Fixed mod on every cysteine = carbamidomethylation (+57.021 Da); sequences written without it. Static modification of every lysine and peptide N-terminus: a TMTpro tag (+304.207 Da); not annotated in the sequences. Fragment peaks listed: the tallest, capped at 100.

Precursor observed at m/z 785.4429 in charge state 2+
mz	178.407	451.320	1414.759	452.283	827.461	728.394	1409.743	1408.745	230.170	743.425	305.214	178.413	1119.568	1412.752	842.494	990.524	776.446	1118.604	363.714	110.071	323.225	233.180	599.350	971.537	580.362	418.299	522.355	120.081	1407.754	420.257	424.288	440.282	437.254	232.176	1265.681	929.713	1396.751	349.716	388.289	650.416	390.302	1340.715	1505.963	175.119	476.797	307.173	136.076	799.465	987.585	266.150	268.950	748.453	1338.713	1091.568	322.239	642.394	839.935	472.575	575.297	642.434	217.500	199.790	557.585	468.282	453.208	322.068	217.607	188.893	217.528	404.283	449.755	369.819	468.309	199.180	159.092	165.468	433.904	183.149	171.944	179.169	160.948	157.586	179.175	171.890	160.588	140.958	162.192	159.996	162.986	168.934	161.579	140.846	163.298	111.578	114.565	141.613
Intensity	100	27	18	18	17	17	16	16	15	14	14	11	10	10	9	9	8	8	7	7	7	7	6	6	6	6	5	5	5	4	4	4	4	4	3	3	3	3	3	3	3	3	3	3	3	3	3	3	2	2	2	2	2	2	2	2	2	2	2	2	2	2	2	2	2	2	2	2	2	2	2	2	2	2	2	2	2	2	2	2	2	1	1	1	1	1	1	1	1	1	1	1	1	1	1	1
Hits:
* FFEVYEK | near certain, 99%
PTMs: only the fixed ones; Theoretical neutral mass: 1568.8736 Da; Precursor mass error: -1.5 ppm; Protein: Serine/threonine-protein kinase Nek1 (NEK1, Q96PY6); Protein positions: 1202-1208; Protein's organism: Homo sapiens
Matched peaks: y(1) (451.320); b(1) (452.283); b(4) (827.461); b(3) (728.394); y(3) (743.425); whole tag (305.214); b(6) (1119.568); y(4) (842.494); b(5) (990.524); precursor-18^2 (776.446); y(6) (1118.604); b(2) (599.350); y(5) (971.537); y(2) (580.362); Imm-F (120.081); a(1) (424.288); Imm-Y (136.076); a(4) (799.465); a(6) (1091.568)

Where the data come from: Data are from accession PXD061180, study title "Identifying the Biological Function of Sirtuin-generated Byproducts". The sample is from Homo sapiens. The sample: strain: HCT116; material: cell lysate; extract: soluble fraction after 48-58 °C heat gradient; multiplexed treatments: water control, O-acetyl-ADP-ribose, ADP-ribose, nicotinamide, NAD, AMP (1 mM each). Digestion of the proteins employed trypsin. Instrument: Orbitrap Fusion Lumos, HCD.